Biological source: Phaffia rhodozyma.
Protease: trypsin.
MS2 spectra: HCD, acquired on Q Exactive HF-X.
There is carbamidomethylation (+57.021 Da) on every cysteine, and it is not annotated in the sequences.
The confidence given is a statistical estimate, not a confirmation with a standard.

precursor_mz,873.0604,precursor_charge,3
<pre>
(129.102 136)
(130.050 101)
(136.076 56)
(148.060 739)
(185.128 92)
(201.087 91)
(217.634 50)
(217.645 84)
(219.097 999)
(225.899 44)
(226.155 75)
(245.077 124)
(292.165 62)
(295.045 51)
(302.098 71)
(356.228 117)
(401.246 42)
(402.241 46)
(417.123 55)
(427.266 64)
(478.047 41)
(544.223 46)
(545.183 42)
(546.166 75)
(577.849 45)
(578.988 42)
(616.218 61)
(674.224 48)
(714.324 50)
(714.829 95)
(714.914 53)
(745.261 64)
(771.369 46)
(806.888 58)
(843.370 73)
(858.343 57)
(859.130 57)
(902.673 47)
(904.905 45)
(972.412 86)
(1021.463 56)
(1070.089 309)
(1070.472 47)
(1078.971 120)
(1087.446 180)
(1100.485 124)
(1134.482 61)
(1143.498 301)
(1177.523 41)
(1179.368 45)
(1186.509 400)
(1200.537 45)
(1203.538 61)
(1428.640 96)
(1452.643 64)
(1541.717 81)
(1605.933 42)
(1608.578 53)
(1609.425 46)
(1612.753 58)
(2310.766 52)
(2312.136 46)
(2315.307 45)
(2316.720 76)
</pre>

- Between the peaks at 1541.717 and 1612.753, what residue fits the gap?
  Subtraction gives 71.036, which matches the residue mass of alanine (A) (71.037).

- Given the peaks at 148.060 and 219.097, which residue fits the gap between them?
  With a residue mass of 71.037, alanine (A) matches the gap of 71.037.

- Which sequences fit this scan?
  1. KPTEEEEEDVK[+114.0429]IAQDGEDEIAE | 99%

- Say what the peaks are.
  y2 (219.097); y1 (148.060); b10 (1186.509); b19++ (1143.498); b9 (1087.446); internal ED (245.077); b18++ (1078.971); internal K[+114.0429]I (356.228); y1-H2O (130.050); b11 (1428.640); b11++ (714.829); internal IA (185.128); y2-H2O (201.087); b8 (972.412); b12 (1541.717); b2 (226.155); b7 (843.370); internal DGE (302.098); internal K[+114.0429]IA (427.266); b19-H2O++ (1134.482); b13++ (806.888); b13 (1612.753); b17++ (1021.463); internal DGED (417.123); b6 (714.324); b18-NH3++ (1070.472); b9++ (544.223); b12++ (771.369)